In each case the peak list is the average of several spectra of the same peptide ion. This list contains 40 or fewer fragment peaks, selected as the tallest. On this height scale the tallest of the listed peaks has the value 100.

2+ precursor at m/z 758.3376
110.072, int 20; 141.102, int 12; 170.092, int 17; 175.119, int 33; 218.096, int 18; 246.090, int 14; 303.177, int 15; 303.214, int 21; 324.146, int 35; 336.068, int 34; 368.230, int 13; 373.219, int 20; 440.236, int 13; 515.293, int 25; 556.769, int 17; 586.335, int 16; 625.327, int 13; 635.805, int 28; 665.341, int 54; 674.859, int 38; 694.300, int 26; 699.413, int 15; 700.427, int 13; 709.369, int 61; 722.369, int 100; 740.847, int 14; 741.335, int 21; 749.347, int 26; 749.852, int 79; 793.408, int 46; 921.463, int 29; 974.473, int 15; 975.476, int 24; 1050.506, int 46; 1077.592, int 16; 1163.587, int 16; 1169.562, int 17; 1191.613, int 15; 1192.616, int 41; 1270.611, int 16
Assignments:
ion	m/z
immonium H	110.072
y2	303.214
y4	515.293
y5	586.335
y6	699.413
y6 13C	700.427
y8	974.473
Candidate: N(+0.98)MTGHC(+57.02)DIAPDRK 0.90
Modifications: deamidation on N1 and carbamidomethylation on C6; Calculated monoisotopic mass: 1514.6606 Da; Order not shown by the fragments: N1-H5, C6-D7, P10-D11, R12-K13

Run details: This sample is of Escherichia coli origin. Fragment ions were generated by HCD.